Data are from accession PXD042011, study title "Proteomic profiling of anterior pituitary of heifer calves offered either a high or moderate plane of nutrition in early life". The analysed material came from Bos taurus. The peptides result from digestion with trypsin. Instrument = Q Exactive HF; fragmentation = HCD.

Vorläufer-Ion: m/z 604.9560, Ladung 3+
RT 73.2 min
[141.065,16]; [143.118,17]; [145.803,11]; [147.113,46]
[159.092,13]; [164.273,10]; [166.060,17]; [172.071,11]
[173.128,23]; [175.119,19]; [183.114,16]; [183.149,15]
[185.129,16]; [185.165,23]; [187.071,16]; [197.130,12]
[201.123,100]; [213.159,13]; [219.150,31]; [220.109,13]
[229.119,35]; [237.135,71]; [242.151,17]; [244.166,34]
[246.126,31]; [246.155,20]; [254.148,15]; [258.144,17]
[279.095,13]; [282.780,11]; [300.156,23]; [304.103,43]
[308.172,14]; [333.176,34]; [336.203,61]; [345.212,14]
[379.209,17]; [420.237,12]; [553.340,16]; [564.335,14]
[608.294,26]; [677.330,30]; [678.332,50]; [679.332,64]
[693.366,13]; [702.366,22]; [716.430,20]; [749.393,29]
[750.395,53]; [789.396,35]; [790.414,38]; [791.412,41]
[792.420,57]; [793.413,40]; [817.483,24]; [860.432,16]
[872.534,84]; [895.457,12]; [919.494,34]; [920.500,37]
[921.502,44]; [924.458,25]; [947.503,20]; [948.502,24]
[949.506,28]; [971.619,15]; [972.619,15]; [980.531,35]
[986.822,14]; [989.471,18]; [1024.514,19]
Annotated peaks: 147.113 = y1, 789.396 = y7, 229.119 = y4-NH3++, 244.166 = y2, 300.156 = b3, 702.366 = y6, 989.471 = y9, 860.432 = y8, 187.071 = b2, 345.212 = y3
Candidates:
- ADLFYDVEASDLETPK [90%]
Modifications: none
Formula: C81H121N17O30
Monoisotopic mass: 1811.8465 Da
Error: -0.2 ppm
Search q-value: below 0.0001
Neutral mass: 1811.846 Da
Stretches of unproven order: A1-D2, F4-V7, D11-E13